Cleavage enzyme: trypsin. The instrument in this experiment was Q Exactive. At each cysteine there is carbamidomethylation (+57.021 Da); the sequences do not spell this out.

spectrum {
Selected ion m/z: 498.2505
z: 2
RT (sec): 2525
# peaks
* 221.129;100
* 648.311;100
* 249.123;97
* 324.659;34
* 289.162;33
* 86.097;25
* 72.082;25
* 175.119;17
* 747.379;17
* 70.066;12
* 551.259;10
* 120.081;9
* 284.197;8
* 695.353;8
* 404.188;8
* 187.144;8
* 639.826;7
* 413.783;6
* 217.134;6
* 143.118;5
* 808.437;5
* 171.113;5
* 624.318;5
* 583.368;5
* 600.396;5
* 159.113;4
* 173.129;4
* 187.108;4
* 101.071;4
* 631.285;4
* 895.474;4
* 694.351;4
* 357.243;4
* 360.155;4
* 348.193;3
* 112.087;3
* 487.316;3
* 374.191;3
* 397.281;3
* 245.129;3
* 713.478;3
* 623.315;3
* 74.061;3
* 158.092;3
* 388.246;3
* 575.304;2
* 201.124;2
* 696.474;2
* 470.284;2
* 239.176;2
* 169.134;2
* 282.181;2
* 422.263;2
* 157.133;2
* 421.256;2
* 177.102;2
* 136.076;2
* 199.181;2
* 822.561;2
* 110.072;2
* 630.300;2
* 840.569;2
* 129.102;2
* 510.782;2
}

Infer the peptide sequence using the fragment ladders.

A precursor at m/z 498.2505 with charge 2+ means a neutral mass of 994.486 Da.

From the C-terminus, the y series, with water plus one proton (19.018) as its origin:
y1 175.119: +156.101 = R
y? 289.162: +114.043 = a gap consistent with N, or G + G
y? 404.188: +115.026 = D
y? 551.259: +147.071 = F
y? 648.311: +97.052 = P
y? 747.379: +99.068 = V
Subtract the last y ion from the whole peptide (MH+): 248.11 = perhaps F + T (order unknown)

Starting from a proton (1.007), the b series reads from the N-terminus:
b2 249.123: +248.116 = perhaps F + T (order unknown)
b3 348.193: +99.070 = V

The steps fix [248.116]VPFD[114.043]R, where a mass stands for residues that they leave open.

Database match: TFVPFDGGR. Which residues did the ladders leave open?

The gap of 248.116 is TF, calculated 248.116.
The gap of 114.043 is GG, calculated 114.043.
The peptide's calculated mass is 994.487 Da.

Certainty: very strong
Matched peaks: 70.066 is immonium P | 72.082 is immonium V | 74.061 is a1 | 112.087 is immonium R-NH3 | 120.081 is immonium F | 158.092 is y1-NH3 | 175.119 is y1 | 217.134 is internal-PF-CO | 221.129 is a2 | 245.129 is internal-PF | 249.123 is b2 | 289.162 is y3 | 324.659 is y6²⁺ | 348.193 is b3 | 360.155 is internal-PFD | 374.191 is y7²⁺ | 404.188 is y4 | 551.259 is y5 | 630.300 is y6-H2O | 631.285 is y6-NH3 | 648.311 is y6 | 747.379 is y7
Probably mixed in: GLLLLVGRR, charge 2, m/z 498.84; its peaks: 171.113 is b2 | 284.197 is b3 | 397.281 is b4 | 600.396 is y5 | 713.478 is y6 | 822.561 is b8